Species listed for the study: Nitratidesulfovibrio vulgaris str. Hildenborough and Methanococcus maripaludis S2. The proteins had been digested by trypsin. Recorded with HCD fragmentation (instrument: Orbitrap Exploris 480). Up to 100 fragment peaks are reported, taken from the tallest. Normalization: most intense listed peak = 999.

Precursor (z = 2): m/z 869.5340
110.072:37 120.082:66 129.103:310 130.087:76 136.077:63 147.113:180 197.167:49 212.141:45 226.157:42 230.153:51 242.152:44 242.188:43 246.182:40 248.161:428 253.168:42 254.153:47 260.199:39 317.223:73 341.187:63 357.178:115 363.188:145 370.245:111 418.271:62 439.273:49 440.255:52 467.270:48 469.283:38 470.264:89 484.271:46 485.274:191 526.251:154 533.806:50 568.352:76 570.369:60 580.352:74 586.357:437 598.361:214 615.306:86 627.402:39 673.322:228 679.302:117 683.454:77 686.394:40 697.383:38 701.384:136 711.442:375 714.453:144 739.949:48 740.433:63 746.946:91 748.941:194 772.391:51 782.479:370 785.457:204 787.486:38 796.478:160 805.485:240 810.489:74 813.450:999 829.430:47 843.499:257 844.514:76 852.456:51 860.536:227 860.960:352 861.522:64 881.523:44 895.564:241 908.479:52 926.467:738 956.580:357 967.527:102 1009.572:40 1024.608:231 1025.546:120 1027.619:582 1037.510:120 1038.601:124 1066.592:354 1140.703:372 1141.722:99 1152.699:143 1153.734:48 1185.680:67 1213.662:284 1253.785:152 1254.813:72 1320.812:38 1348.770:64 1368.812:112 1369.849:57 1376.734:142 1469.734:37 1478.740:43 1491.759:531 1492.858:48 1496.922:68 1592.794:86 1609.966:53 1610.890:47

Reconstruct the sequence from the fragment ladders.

The precursor is at m/z 869.5340, its charge is 2+, and its neutral mass is 1737.053 Da.

Start at 19.018 (water plus a proton) and follow the y series from the C-terminus:
y1 147.113: +128.095 = K
y2 246.182: +99.069 = V
y3 317.223: +71.041 = A
y4 418.271: +101.048 = T
y6 586.357: +168.086 = tentatively A + P, order unknown
y7 714.453: +128.096 = K
y8 843.499: +129.046 = E
y9 956.580: +113.081 = L/I
y10 1027.619: +71.039 = A
y11 1140.703: +113.084 = L/I
y12 1253.785: +113.082 = L/I
y13 1368.812: +115.027 = D
y15 1609.966: +241.154 = tentatively L/I + Q, order unknown
The last y ion falls 128.09 short of MH+, which corresponds to K

The b ladder begins at 1.007 (a proton) and is read from the N-terminus:
b2 242.188: +241.181 = tentatively K + L/I, order unknown
b3 370.245: +128.057 = Q
b4 485.274: +115.029 = D
b5 598.361: +113.087 = L/I
b6 711.442: +113.081 = L/I
b7 782.479: +71.037 = A
b8 895.564: +113.085 = L/I
b9 1024.608: +129.044 = E
b10 1152.699: +128.091 = K

The complement of y 1609.966 lies 113.09 from b 242.188: L/I

Putting the steps together: KLQDLLALEK[gap 168.086]TAVK. This is not a full sequence. Read L as L or I.

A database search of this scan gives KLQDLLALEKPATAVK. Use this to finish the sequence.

Gap 168.086 -> PA (168.090)
Peptide mass: 1737.040 Da (calculated).

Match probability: 0.99
What each peak is: y1-H2O+ (129.103) | y1-NH3+ (130.087) | y1+ (147.113) | int(KP) (226.157) | int(LQ) (242.152) | b2+ (242.188) | y2+ (246.182) | y3+ (317.223) | int(LQD) (357.178) | b3+ (370.245) | y4+ (418.271) | int(PATAV) (440.255) | b4-H2O+ (467.270) | int(LQDL) (470.264) | b4+ (485.274) | y6-H2O+ (568.352) | b5-H2O+ (580.352) | y6+ (586.357) | b5+ (598.361) | y12++ (627.402) | b6+ (711.442) | y7+ (714.453) | y14-NH3++ (740.433) | b14++ (746.946) | y14++ (748.941) | b7+ (782.479) | b15++ (796.478) | y15++ (805.485) | y8+ (843.499) | prec-H2O++ (860.536) | b8+ (895.564) | y9+ (956.580) | b9+ (1024.608) | y10+ (1027.619) | y11+ (1140.703) | b10+ (1152.699) | y12+ (1253.785) | y13+ (1368.812) | y15+ (1609.966)
Apparently also in the isolation window: LRSEEVVPGVFYDTK, charge 2, m/z 869.96; its peaks: y2+ (248.161) | y3+ (363.188) | y4+ (526.251) | y5+ (673.322) | y6+ (772.391) | b7+ (813.450) | y8+ (926.467) | b9+ (967.527) | b10+ (1066.592) | b11+ (1213.662) | b12+ (1376.734) | b13+ (1491.759) | b14+ (1592.794)